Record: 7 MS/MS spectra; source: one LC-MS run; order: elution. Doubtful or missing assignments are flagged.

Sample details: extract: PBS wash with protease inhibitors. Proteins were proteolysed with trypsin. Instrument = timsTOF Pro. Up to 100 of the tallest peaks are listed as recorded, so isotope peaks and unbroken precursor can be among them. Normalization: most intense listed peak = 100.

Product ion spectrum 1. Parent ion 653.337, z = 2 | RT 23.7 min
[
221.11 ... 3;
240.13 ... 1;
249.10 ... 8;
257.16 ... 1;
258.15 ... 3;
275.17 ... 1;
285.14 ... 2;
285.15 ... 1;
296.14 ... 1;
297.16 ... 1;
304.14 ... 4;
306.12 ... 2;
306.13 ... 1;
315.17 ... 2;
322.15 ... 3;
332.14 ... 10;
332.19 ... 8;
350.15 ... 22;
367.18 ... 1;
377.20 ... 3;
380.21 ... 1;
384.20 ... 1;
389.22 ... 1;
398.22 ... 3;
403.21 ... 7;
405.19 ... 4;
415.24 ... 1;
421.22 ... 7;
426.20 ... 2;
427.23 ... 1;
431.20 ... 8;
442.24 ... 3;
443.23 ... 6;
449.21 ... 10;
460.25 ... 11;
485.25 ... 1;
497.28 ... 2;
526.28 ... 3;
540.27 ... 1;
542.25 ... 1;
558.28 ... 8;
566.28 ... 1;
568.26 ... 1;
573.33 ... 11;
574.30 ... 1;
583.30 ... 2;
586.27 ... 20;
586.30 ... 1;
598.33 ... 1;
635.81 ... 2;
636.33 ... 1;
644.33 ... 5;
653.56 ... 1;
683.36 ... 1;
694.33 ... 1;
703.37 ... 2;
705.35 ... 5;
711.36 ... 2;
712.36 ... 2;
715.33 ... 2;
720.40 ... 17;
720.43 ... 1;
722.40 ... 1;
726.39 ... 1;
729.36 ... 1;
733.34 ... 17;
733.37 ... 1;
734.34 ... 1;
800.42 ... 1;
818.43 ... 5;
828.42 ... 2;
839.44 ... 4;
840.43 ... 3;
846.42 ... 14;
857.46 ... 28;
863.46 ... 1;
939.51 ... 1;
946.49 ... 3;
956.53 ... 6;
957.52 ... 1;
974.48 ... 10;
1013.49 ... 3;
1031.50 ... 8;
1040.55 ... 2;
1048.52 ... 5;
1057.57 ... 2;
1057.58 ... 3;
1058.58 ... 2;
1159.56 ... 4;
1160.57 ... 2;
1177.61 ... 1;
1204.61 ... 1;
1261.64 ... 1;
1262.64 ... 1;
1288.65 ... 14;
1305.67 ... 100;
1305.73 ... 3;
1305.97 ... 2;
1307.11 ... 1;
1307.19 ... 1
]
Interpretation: no reliable match

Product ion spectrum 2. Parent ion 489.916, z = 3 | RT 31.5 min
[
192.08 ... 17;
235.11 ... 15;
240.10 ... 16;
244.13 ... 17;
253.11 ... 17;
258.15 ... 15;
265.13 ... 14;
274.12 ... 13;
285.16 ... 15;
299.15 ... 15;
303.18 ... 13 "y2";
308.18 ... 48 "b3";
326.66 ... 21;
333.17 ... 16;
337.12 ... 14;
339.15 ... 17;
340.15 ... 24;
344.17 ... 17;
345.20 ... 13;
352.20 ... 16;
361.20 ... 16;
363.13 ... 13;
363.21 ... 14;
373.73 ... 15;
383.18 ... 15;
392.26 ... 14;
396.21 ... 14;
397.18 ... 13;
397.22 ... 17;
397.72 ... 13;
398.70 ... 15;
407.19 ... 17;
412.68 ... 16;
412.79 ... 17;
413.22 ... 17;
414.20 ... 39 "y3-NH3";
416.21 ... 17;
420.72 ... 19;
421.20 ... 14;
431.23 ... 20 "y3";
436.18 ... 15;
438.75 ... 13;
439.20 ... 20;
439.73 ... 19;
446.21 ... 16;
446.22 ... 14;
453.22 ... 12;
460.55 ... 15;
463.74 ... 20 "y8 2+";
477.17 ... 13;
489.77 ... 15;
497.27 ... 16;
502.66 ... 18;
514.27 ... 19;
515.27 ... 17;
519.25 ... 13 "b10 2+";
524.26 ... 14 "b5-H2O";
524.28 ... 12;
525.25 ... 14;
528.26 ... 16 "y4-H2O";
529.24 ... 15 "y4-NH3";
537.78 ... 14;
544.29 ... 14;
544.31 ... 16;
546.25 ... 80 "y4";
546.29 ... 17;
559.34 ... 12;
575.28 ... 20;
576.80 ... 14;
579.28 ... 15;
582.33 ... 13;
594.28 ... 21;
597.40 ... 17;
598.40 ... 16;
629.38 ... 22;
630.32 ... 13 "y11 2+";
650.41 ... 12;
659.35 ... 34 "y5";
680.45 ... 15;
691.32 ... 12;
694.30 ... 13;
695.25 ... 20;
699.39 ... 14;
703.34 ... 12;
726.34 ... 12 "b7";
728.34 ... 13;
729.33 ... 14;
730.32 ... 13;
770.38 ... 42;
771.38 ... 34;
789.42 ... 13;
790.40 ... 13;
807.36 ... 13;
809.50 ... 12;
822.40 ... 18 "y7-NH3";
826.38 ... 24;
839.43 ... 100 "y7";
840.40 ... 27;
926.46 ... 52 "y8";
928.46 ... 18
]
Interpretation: AHVSFSPT(-18.01)LDQQR, 80%

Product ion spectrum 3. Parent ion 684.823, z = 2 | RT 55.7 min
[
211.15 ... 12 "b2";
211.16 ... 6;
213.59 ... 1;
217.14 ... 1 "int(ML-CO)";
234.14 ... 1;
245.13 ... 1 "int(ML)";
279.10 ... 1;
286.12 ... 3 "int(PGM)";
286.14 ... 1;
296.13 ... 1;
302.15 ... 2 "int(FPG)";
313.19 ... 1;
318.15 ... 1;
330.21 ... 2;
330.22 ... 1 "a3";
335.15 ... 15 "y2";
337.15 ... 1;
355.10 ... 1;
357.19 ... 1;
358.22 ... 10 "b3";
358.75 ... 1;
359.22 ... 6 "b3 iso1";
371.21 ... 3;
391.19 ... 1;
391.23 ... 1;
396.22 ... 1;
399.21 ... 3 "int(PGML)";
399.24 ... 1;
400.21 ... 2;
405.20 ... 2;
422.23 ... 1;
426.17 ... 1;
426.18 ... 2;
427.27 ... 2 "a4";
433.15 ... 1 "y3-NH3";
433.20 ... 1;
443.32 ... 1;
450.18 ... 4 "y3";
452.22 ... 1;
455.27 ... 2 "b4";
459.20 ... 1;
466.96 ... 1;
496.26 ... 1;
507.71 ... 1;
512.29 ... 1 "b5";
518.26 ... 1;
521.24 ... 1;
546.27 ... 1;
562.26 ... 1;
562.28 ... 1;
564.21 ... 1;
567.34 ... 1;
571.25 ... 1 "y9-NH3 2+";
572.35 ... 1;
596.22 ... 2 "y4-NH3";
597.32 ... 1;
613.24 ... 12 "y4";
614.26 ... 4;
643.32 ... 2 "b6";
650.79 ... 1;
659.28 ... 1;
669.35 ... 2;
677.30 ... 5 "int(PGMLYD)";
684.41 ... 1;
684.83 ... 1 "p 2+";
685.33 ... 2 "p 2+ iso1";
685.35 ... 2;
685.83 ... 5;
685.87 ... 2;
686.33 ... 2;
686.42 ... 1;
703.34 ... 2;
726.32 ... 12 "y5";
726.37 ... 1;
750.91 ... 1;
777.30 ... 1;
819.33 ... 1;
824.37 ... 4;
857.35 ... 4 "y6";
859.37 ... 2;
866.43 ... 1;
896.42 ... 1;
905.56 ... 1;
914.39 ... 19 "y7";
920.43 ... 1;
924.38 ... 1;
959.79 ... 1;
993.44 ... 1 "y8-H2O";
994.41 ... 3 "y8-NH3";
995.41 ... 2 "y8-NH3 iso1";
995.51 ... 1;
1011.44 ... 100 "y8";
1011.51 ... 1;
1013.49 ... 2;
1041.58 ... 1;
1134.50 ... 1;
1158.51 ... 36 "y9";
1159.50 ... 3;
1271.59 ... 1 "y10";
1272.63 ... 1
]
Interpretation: PLFPGMLYDC(+57.02)R, 99%

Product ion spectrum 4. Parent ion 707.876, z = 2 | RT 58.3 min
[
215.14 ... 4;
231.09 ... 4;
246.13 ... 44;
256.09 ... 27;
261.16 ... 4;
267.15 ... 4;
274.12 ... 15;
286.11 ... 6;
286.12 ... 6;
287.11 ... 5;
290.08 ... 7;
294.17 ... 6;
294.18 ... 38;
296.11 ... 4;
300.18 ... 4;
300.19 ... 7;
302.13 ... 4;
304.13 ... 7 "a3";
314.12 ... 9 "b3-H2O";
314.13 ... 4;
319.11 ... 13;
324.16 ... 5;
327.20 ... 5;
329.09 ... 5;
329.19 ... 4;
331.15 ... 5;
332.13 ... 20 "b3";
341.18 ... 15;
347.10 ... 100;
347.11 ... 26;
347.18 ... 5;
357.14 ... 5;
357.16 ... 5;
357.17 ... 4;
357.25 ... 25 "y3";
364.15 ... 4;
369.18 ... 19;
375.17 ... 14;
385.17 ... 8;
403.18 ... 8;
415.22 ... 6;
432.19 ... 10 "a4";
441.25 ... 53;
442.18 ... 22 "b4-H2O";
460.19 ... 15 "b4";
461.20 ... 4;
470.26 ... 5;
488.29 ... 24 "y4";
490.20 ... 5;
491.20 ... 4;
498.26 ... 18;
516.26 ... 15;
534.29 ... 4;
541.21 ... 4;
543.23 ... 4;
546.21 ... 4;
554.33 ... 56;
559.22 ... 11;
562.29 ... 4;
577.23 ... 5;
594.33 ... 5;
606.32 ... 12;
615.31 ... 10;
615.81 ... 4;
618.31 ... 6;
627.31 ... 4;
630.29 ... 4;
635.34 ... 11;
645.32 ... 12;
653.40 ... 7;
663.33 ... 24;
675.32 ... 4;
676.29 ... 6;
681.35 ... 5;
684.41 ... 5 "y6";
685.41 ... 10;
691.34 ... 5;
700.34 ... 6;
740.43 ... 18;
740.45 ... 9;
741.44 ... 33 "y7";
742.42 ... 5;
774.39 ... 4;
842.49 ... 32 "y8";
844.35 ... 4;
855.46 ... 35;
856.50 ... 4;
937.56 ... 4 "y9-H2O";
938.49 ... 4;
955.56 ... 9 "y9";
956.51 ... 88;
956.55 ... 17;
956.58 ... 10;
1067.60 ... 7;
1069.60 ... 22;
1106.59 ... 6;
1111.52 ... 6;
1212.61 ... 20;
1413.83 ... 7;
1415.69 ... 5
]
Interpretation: (+27.99)-MATQLTGPVMPIK, 85%

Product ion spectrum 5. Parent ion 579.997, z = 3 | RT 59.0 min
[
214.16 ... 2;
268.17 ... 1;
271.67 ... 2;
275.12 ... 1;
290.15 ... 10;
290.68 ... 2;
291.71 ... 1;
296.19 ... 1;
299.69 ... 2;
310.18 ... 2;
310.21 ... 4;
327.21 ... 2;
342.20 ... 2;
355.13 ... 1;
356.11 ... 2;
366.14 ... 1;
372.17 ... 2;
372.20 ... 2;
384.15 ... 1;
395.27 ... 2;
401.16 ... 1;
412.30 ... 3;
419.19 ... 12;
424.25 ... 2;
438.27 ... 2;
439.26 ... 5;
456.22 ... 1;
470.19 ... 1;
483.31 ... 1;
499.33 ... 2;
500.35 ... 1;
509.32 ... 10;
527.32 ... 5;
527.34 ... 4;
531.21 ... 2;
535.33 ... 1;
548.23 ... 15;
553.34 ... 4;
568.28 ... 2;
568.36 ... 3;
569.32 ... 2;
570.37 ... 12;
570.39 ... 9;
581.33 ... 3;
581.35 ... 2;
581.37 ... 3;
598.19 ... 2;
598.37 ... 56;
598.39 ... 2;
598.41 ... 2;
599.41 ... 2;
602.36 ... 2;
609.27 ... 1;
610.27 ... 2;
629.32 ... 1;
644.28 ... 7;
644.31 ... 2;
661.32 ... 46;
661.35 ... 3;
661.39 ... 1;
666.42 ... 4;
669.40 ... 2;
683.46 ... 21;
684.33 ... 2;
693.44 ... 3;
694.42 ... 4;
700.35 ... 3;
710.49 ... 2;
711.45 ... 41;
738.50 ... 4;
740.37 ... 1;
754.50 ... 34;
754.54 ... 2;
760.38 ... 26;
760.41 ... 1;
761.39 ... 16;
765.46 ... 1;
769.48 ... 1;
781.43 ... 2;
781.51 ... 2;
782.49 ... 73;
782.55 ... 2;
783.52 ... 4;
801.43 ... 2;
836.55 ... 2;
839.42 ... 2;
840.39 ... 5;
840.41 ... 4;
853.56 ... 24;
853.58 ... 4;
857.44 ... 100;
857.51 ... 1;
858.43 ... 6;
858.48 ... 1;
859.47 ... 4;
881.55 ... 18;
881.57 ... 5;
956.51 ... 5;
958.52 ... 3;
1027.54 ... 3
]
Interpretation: unidentified

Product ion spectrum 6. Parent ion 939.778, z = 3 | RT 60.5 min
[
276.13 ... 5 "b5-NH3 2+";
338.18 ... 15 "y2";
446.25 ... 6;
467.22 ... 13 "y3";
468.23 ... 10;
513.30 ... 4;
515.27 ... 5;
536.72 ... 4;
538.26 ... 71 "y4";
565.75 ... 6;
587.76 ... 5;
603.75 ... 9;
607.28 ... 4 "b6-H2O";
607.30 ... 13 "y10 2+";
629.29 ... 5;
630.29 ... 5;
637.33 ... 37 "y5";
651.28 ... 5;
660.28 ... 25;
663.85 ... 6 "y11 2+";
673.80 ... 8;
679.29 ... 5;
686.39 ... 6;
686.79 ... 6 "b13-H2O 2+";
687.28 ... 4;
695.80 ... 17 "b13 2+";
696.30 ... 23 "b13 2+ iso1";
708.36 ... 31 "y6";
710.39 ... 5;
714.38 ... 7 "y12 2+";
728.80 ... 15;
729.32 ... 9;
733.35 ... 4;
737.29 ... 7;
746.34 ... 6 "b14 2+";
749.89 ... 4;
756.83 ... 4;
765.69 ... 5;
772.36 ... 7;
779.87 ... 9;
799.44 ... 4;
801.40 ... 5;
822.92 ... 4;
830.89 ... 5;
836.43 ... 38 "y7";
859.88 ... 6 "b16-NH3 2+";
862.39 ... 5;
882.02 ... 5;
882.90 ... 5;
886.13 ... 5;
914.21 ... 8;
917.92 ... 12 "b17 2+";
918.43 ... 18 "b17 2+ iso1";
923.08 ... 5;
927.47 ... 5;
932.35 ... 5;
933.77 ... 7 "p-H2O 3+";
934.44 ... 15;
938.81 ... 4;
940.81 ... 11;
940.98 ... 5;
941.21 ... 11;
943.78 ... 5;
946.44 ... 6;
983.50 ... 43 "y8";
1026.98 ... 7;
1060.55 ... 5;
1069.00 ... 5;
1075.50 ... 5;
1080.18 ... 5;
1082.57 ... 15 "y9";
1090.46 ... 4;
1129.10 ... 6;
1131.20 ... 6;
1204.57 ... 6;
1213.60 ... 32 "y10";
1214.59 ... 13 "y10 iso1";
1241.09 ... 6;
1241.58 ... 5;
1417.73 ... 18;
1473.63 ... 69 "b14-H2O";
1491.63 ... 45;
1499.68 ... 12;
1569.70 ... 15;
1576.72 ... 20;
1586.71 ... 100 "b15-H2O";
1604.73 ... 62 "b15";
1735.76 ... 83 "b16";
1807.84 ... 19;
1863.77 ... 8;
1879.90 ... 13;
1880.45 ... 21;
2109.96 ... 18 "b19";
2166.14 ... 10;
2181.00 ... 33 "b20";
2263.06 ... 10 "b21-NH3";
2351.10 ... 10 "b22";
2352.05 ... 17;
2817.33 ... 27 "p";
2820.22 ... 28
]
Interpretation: QKSSHGGYDTTQ(+0.98)VTIMVFQAVAEYR, 50% or Q(+0.98)KSSHGGYDTTQVTIMVFQAVAEYR, 30%

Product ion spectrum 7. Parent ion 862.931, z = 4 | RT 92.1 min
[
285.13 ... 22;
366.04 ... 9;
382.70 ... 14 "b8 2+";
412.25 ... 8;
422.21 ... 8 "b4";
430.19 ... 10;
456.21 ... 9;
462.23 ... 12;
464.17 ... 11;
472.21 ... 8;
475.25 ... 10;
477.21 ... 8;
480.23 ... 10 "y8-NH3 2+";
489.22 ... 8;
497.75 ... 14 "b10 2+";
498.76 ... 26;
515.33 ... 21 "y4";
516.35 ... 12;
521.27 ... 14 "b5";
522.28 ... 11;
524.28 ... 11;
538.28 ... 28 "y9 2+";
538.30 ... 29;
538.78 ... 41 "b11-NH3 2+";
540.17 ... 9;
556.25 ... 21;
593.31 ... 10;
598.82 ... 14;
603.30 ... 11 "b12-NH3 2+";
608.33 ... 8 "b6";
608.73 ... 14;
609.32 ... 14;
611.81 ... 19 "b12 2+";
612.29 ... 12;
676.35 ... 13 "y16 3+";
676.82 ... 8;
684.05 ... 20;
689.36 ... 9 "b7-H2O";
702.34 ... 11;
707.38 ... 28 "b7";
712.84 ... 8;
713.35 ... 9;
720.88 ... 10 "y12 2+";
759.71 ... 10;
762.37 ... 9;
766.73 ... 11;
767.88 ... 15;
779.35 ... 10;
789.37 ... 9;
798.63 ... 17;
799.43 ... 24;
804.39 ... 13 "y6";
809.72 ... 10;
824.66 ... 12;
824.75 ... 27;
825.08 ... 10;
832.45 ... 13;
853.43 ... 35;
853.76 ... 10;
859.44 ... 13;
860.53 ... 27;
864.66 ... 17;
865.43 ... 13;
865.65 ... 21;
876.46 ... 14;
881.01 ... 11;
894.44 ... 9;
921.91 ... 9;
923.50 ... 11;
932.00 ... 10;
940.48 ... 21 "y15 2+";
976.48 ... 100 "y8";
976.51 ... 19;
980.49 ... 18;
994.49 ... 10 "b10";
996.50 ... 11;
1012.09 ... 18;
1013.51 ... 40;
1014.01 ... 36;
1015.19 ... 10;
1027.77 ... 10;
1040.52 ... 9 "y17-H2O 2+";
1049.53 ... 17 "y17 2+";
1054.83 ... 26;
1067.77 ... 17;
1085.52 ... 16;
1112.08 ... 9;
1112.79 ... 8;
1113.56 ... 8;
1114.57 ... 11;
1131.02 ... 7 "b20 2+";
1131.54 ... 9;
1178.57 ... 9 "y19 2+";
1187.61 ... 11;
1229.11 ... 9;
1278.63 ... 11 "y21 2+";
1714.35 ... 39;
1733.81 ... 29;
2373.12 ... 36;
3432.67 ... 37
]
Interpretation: NHGLVSVGETVEEAFYYIHN(+0.98)LVTAC(+57.02)EIQVR, 90%